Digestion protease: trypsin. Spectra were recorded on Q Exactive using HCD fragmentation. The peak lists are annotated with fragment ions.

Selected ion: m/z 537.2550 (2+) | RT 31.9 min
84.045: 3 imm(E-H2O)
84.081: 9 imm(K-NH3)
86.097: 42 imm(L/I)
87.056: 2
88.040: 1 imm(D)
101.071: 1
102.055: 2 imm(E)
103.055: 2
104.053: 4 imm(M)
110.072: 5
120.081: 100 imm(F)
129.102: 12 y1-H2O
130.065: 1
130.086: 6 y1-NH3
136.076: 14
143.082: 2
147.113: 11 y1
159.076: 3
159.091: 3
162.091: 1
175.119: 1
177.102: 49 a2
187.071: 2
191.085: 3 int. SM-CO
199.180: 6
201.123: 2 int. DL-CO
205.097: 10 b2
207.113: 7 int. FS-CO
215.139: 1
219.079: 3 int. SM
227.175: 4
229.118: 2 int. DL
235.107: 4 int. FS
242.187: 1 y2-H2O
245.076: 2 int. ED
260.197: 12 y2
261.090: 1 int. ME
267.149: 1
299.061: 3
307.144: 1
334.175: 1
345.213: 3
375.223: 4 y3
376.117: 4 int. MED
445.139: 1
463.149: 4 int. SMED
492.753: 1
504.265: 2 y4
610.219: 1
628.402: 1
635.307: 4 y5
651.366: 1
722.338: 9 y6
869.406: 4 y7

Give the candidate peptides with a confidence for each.
GFFSMEDLK [very strong]

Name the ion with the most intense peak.
The m/z 120.081 peak is imm(F), meaning the immonium ion of phenylalanine.

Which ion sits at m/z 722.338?
The ion y6 gives the peak at m/z 722.338; it corresponds to the last 6 residues (SMEDLK), charge 1+.

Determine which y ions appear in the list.
y1, y2, y3, y4, y5, y6 and y7.